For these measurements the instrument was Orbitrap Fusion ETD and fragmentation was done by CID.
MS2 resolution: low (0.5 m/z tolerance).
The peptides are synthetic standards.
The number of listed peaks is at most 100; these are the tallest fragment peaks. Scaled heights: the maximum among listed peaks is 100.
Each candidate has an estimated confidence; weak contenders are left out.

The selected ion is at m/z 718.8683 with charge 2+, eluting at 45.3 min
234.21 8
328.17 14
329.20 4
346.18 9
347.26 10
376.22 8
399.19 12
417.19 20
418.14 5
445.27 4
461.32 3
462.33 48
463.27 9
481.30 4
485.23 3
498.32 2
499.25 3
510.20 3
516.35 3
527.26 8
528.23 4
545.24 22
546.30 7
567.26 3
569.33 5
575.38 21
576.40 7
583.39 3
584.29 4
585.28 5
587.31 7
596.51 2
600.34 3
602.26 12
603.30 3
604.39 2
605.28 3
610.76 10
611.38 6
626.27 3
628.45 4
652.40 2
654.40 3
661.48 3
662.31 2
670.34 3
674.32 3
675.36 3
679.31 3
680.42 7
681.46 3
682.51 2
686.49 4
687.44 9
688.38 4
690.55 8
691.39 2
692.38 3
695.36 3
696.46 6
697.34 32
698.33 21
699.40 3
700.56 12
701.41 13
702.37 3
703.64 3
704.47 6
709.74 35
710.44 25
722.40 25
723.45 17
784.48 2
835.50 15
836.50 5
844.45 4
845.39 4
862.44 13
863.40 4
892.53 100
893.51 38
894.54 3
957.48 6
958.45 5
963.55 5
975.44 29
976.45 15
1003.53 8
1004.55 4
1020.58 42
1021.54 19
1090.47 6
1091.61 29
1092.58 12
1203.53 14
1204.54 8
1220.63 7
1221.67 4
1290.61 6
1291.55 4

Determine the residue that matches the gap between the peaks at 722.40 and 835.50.
The difference is 113.10, which corresponds to leucine or isoleucine (L/I), residue mass 113.08.

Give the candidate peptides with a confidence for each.
- DTEAQGIFIDLSK: very high

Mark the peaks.
ion	m/z
y2+	234.21
b3-H2O+	328.17
b3+	346.18
y3+	347.26
b4-H2O+	399.19
b4+	417.19
b4+ isotope	418.14
y4-NH3+	445.27
y4+	462.33
y4+ isotope	463.27
b5-H2O+	527.26
b5+	545.24
y5+	575.38
y5+ isotope	576.40
b6-H2O+	584.29
b6-NH3+	585.28
b6+	602.26
b6+ isotope	603.30
y11++	610.76
b7-H2O+	697.34
y6-H2O+	704.47
prec-H2O++	709.74
y6+	722.40
y7+	835.50
y7+ isotope	836.50
b8-H2O+	844.45
b8+	862.44
b8+ isotope	863.40
y8+	892.53
y8+ isotope	893.51
b9-H2O+	957.48
b9+	975.44
b9+ isotope	976.45
y9-NH3+	1003.53
y9-NH3+ isotope	1004.55
y9+	1020.58
y9+ isotope	1021.54
b10+	1090.47
y10+	1091.61
y10+ isotope	1092.58
b11+	1203.53
b11+ isotope	1204.54
y11+	1220.63
y11+ isotope	1221.67
b12+	1290.61
b12+ isotope	1291.55

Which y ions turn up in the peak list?
y2, y3, y4, y5, y6, y7, y8, y9, y10 and y11.

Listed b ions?
b3, b4, b5, b6, b8, b9, b10, b11 and b12.

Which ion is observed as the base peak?
m/z 892.53 is assigned as y8+, that is, the last 8 residues (GIFIDLSK), charge 1+.